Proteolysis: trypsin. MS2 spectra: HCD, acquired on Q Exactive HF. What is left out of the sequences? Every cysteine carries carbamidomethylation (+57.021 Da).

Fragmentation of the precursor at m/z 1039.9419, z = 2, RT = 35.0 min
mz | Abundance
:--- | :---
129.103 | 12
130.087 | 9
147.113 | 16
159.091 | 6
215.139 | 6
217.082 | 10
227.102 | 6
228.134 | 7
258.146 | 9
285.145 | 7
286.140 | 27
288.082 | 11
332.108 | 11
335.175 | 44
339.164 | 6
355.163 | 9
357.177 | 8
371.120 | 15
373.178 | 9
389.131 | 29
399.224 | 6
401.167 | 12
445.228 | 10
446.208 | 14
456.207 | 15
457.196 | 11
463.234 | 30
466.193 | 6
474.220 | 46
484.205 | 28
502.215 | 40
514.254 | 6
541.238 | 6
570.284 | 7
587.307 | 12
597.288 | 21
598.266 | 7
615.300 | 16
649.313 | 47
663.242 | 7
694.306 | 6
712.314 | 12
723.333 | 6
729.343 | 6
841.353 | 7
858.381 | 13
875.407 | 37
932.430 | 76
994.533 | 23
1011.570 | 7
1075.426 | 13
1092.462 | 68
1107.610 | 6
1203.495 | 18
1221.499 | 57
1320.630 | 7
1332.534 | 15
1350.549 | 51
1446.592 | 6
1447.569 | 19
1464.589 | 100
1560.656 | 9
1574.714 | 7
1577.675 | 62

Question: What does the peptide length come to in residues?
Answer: 18 residues in total.

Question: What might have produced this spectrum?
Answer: {"TDDGLLNEECGPEWQGMK": "99%"}

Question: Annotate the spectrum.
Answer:
- 129.103: y1-H2O
- 130.087: y1-NH3
- 147.113: y1
- 159.091: W immonium
- 217.082: b2
- 227.102: int. PE
- 228.134: int. LN
- 286.140: int. DGL
- 288.082: int. DDG
- 332.108: b3
- 335.175: y3
- 339.164: int. LNE-H2O
- 357.177: int. LNE
- 371.120: b4-H2O
- 389.131: b4
- 399.224: int. DGLL
- 401.167: int. DDGL
- 446.208: y4-NH3
- 463.234: y4
- 474.220: a5
- 484.205: b5-H2O
- 502.215: b5
- 541.238: int. PEWQ
- 587.307: a6
- 597.288: b6-H2O
- 598.266: int. PEWQG
- 615.300: b6
- 649.313: y5
- 712.314: b7-NH3
- 729.343: b7
- 841.353: b8-NH3
- 858.381: b8
- 875.407: y7
- 932.430: y8
- 1075.426: y9-NH3
- 1092.462: y9
- 1203.495: y10-H2O
- 1221.499: y10
- 1332.534: y11-H2O
- 1350.549: y11
- 1446.592: y12-H2O
- 1447.569: y12-NH3
- 1464.589: y12
- 1560.656: y13-NH3
- 1577.675: y13

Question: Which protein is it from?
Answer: Valine--tRNA ligase, mitochondrial (VAS1, P07806), residues 461 to 478.

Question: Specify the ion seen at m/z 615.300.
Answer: The ion at m/z 615.300 is b6, corresponding to the first 6 residues (TDDGLL), charge 1+.

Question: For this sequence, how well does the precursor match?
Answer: The calculated m/z is 1039.9433, so the error is -1.4 ppm.

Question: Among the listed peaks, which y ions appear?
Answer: y1, y3, y4, y5, y7, y8, y9, y10, y11, y12 and y13.